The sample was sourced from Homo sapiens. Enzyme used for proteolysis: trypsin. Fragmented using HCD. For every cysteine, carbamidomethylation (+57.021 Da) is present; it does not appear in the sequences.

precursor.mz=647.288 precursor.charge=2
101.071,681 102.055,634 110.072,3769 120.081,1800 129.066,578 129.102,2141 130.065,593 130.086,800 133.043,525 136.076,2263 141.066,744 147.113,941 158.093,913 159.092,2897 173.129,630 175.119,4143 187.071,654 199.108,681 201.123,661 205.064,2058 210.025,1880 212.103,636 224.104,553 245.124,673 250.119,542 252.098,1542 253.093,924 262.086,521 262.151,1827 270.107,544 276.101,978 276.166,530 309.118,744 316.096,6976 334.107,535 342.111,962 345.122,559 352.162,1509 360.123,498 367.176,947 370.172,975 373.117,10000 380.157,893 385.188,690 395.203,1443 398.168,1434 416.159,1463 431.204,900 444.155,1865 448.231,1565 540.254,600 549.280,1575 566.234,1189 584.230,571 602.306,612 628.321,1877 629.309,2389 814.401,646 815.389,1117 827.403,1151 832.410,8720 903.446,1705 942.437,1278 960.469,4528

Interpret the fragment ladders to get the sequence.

The precursor has m/z 647.288 and charge 2+, which gives a neutral mass of 1292.561 Da.

Start at 19.018 (water plus a proton) and follow the y series from the C-terminus:
y1 175.119: +156.101 = R
y2 262.151: +87.032 = S
y3 448.231: +186.080 = W
y4 549.280: +101.049 = T
y6 832.410: +283.130 = possibly P + W
y7 903.446: +71.036 = A
y8 960.469: +57.023 = G
The whole peptide (MH+) lies 333.10 above the last y ion, matching possibly M(+15.99) + W

The b-ion series, read from the N-terminus, with a start of 1.007 (one proton):
b? 187.071: +186.064 = possibly W, or A + D, or E + G
b? 334.107: +147.036 = M(+15.99)

Reading, N- to C-terminus: <186.064>M(ox)GA<283.130>TWSR (unresolved stretches are given as masses).

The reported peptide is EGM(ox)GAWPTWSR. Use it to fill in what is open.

EG weighs 186.064, for the gap of 186.064.
WP weighs 283.132, for the gap of 283.130.
Whole peptide: calculated 1292.561 Da, measured 1292.561.

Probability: 99%
Fragment assignments: 373.117 b4-H2O, 832.410 y6, 316.096 b3-H2O, 960.469 y8, 175.119 y1, 159.092 W immonium, 629.309 y5-NH3, 205.064 internal-GM(ox), 628.321 y5-H2O, 444.155 b5-H2O, 262.151 y2, 903.446 y7, 549.280 y4, 448.231 y3, 398.168 b5-CH4SO, 815.389 y6-NH3, 276.101 internal-M(ox)GA, 367.176 internal-WPT-H2O, 158.093 y1-NH3, 431.204 y3-NH3, 385.188 internal-WPT, 101.071 internal-GA-CO, 199.108 internal-PT, 245.124 y2-NH3, 187.071 b2, 814.401 y6-H2O, 102.055 a1, 129.066 internal-GA, 270.107 b3-CH4SO, 334.107 b3, 262.086 internal-GM(ox)G